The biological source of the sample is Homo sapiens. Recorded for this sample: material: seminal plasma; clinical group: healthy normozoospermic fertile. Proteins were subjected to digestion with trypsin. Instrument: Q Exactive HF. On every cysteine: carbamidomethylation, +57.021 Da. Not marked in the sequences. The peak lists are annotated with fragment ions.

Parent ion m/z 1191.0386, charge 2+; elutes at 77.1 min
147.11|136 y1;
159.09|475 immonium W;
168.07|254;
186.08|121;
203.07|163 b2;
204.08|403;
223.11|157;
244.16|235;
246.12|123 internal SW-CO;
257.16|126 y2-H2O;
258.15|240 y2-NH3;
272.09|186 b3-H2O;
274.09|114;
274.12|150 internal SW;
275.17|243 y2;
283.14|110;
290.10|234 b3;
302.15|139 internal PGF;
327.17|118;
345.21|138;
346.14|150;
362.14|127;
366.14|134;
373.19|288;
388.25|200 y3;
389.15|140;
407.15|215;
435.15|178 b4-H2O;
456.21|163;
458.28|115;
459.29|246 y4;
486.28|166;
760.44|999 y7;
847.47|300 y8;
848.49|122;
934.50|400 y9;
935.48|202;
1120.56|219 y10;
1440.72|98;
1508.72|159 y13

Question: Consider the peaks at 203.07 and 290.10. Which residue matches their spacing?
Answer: A difference of 87.03 is observed; it matches serine (S), residue mass 87.03.

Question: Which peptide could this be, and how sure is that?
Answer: SDSYFSWSDWWSSPGFAIQK
Reliability: 90%